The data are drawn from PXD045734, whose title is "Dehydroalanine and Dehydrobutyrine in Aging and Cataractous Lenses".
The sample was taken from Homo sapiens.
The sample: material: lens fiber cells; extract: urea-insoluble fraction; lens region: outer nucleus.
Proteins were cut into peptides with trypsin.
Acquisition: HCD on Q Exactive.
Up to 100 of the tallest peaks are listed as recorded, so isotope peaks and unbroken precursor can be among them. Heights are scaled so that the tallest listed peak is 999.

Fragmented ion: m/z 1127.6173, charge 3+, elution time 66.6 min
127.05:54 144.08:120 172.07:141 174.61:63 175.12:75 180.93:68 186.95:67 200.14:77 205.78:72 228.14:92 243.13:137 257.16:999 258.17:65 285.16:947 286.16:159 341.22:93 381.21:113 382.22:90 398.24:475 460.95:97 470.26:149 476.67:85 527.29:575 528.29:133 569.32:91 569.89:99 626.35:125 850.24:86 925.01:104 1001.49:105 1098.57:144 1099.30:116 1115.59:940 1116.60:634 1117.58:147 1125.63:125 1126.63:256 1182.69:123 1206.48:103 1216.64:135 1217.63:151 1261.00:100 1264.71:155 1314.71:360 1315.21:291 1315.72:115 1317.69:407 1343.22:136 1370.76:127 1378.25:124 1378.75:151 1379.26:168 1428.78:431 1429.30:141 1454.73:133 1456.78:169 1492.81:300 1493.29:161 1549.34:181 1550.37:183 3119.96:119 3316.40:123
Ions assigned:
- 175.12: y1
- 1115.59: y11
- 1216.64: y12
- 1317.69: y13
- 1454.73: y14
- 1125.63: y21^2
- 1378.25: y25^2
- 172.07: b1
- 285.16: b2
- 398.24: b3
- 527.29: b4
- 626.35: b5
- 1098.57: y11-17
- 381.21: b3-17
- 1001.49: b8-17
- 1314.71: b11-17
- 144.08: a1
- 257.16: a2
- 200.14: VQ-28 internal
- 228.14: VQ internal
- 243.13: LE internal
- 470.26: LEVQ internal
- 258.17: a2+i
- 286.16: b2+i
- 528.29: b4+i
- 1116.60: y11+i
- 1315.72: b11-17+i
- 1378.75: y25^2+i
Proposed sequence: [Carbamidomethyl]-NLLEVQTYISILQQIIHTTPPASIVTSGMR - 40%
Neutral mass: 3379.830 Da